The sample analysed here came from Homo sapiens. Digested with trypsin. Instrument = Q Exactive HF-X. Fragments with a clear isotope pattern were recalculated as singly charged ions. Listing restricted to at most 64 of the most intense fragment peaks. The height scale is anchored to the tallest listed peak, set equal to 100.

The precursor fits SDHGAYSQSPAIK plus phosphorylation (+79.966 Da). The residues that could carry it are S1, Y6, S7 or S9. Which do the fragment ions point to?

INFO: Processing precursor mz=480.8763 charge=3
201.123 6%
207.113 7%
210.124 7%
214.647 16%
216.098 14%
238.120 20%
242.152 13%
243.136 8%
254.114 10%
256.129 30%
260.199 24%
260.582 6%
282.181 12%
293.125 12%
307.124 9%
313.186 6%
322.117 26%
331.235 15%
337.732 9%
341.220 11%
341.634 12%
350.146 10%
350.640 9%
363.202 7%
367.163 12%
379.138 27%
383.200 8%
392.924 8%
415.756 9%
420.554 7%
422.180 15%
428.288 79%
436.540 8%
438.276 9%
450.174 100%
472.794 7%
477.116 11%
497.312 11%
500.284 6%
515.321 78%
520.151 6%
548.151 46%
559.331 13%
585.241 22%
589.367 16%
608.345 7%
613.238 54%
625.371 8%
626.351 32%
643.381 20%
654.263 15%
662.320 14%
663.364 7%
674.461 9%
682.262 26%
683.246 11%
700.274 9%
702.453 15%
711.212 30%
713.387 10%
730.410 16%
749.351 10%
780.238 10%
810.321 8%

The ions b4 at 477.116 and b5 at 548.151 fit S1 and not Y6. S1 fits b5 at 548.151, b6 at 711.212 and y7 at 730.410; the alternative, S7, fails to. Modification at S1 explains y5 at 515.321, b5 at 548.151 and b6 at 711.212; modification at S9 does not. The answer is S1, corresponding to S(ph)DHGAYSQSPAIK.

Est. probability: 0.99
Ion assignments:
450.174: b5-H3PO4
428.288: y4
515.321: y5
613.238: b6-H3PO4
548.151: b5
626.351: y6-NH3
256.129: SPA internal
711.212: b6
379.138: b4-H3PO4
322.117: b3-H3PO4
260.199: y2
238.120: SPA-H2O internal
643.381: y6
730.410: y7
214.647: y4++
331.235: y3
216.098: SQ internal
282.181: PAI internal
477.116: b4
497.312: y5-H2O
713.387: y7-NH3
780.238: b7-H2O
700.274: b7-H3PO4
350.640: b7-H3PO4++
307.124: b6-H3PO4++
625.371: y6-H2O
313.186: y6-H2O++